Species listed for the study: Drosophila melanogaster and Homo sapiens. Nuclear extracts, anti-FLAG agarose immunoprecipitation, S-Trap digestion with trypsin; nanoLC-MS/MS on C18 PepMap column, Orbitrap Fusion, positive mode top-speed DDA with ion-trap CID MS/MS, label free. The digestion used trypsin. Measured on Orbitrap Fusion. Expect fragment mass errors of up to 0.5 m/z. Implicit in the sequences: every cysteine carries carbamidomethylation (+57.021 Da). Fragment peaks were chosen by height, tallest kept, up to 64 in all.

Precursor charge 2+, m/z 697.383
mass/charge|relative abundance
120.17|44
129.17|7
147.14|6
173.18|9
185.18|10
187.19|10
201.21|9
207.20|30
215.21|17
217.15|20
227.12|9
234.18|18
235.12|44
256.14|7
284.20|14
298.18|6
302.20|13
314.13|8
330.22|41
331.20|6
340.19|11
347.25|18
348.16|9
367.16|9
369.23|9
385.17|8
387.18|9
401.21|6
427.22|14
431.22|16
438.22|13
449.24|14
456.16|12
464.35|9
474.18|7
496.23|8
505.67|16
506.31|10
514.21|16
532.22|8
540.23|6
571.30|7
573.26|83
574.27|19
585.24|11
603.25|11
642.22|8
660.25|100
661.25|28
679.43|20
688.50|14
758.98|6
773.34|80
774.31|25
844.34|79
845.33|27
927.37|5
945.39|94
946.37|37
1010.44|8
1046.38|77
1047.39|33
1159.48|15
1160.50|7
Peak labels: 147.14 [y(1) +K], 234.18 [y(2) +S], 347.25 [y(3) +L], 573.26 [y(5) +PE], 660.25 [y(6) +S], 773.34 [y(7) +I], 387.18 [y(7)^2+], 844.34 [y(8) +A], 945.39 [y(9) +T], 1046.38 [y(10) +T], 1159.48 [y(11) +L], 235.12 [b(2) +FS], 449.24 [b(4) +LT], 1160.50 [b(11)], 642.22 [y(6)-H2O], 927.37 [y(9)-H2O], 464.35 [y(9)-H2O^2+], 571.30 [y(11)-H2O^2+], 431.22 [b(4)-H2O], 532.22 [b(5)-H2O], 603.25 [b(6)-H2O], 688.50 [prec-H2O^2+], 574.27 [y(5) isotope], 661.25 [y(6) isotope], 774.31 [y(7) isotope], 845.33 [y(8) isotope], 946.37 [y(9) isotope]
Leading candidate: FSLTTAISPELSK
Est. probability: 0.99
Modifications: none | Molecular formula: C63H104N14O21 | Monoisotopic mass: 1392.7500 Da | Explained intensity: 64% | Cleavages seen: 10 of 12 | Protein match: Integrator complex subunit 10 (IntS10, Q9VZM7)